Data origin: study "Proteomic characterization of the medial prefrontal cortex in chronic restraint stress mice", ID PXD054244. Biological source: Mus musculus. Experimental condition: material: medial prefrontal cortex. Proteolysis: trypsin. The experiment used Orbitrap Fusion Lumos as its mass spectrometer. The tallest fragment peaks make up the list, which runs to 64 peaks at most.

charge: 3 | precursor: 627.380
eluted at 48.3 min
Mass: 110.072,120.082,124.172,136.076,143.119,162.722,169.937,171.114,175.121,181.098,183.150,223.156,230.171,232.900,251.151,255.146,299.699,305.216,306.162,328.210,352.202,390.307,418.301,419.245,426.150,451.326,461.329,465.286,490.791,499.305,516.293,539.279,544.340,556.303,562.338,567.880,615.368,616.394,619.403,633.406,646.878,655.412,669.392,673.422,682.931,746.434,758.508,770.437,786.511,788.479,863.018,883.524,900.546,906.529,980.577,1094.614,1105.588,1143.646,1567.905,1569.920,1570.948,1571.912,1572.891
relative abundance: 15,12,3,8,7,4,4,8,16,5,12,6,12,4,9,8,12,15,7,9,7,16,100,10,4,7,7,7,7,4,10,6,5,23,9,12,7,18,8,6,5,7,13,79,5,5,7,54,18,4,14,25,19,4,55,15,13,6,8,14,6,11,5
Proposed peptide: (+304.21)-LPTGINPLTLHIMR, probability 99%
PTMs: a TMTpro tag on the N-terminus | Share of listed intensity explained: 68% | Cleavages seen: 12 of 13 | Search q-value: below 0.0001 | Protein: WD repeat-containing protein 44 (Wdr44, Q6NVE8) | Residues: 379-392 | Protein's organism: Mus musculus | Residues whose order the peaks leave open: P2-T3
Peak assignments: 418.301 b1+ | 673.422 b4+ | 980.577 y8+ | 770.437 y6+ | 883.524 y7+ | 556.303 y4+ | 900.546 b6+ | 616.394 b3+ | 786.511 b5+ | 390.307 a1+ | 175.121 y1+ | 110.072 Imm-H | 1094.614 y9+ | 305.216 whole tag | 669.392 y5+ | 419.245 y3+ | 251.151 internal LH | 562.338 internal PLTLH | 171.114 internal GI | 490.791 y8++ | 143.119 internal GI-CO | 352.202 internal TLH | 758.508 a5+ | 655.412 b4-H2O+ | 306.162 y2+ | 465.286 internal LTLH | 539.279 y4-NH3+ | 223.156 internal LH-CO